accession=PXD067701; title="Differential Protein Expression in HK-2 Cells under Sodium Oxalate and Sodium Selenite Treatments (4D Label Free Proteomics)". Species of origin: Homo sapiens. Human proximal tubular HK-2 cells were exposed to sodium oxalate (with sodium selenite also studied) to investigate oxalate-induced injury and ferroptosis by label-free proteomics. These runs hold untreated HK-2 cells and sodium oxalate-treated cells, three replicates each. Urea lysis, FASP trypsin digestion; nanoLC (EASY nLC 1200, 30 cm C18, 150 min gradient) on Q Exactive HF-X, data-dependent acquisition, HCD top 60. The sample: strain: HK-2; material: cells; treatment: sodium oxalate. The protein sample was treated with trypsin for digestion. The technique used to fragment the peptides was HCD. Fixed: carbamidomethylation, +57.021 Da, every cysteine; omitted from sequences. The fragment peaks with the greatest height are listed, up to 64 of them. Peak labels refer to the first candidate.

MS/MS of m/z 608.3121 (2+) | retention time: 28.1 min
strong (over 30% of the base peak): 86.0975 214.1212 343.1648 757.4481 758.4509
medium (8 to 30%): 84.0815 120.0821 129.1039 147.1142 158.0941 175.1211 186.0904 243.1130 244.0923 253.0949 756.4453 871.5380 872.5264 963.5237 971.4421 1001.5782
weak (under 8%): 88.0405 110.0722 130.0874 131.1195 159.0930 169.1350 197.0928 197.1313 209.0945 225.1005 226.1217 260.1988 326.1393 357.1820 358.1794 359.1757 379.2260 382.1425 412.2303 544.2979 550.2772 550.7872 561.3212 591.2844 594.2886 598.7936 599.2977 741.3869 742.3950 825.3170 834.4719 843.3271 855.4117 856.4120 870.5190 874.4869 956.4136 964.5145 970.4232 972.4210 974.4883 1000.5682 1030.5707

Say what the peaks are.
147.1142 [y1], 260.1988 [y2], 834.4719 [y7], 963.5237 [y8], 550.7872 [y9++], 253.0949 [b2], 382.1425 [b3], 843.3271 [b7], 956.4136 [b8], 129.1039 [y1-H2O], 130.0874 [y1-NH3], 825.3170 [b7-H2O], 88.0405 [a1], 225.1005 [a2], 599.2977 [precursor-H2O++], 84.0815 [imm(K-NH3)], 86.0975 [imm(L/I)], 110.0722 [imm(H)], 159.0930 [imm(W)]

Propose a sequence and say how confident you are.
* DHESSTWIIK [99%]

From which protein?
NudC domain-containing protein 1 (NUDCD1, Q96RS6), residues 330 to 339.